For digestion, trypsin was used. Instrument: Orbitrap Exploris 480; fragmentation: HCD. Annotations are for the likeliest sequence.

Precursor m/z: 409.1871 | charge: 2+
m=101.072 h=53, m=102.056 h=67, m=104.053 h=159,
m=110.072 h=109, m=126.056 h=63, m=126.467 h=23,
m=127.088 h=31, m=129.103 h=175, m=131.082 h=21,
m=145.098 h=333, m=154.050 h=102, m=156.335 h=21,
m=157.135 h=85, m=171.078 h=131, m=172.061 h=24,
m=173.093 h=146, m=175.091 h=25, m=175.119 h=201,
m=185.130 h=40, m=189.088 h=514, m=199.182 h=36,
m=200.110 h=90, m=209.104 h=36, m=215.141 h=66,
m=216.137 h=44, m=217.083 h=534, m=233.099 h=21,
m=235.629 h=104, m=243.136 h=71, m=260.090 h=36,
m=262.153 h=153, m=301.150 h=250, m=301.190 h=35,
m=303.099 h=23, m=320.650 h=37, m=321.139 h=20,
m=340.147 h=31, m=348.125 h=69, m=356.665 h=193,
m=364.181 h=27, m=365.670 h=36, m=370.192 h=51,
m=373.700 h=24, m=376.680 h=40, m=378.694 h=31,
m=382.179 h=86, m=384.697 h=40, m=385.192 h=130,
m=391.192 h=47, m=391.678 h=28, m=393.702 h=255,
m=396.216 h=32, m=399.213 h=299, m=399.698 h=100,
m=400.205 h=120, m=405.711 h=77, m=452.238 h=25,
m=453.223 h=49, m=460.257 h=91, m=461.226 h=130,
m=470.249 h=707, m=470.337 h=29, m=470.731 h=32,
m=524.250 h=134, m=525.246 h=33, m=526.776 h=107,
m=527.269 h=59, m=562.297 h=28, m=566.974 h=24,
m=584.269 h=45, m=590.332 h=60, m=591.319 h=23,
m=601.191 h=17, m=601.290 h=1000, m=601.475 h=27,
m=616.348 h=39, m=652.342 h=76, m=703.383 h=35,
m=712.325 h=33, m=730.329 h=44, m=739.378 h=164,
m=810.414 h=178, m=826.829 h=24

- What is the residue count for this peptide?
  Residues: 7.

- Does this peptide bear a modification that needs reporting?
  Negative.

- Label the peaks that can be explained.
  175.119: y1 +R
262.153: y2 +S
399.213: y3 +H
470.249: y4 +A
235.629: y4²⁺
601.290: y5 +M
301.150: y5²⁺
730.329: y6 +E
365.670: y6²⁺
217.083: b2 +SE
348.125: b3 +M
452.238: y4-H2O
453.223: y4-NH3
584.269: y5-NH3
712.325: y6-H2O
356.665: y6-H2O²⁺
189.088: a2
209.104: internal AH
340.147: internal MAH
102.056: E immonium
104.053: M immonium
110.072: H immonium

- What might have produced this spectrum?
  SEMAHSR [0.99]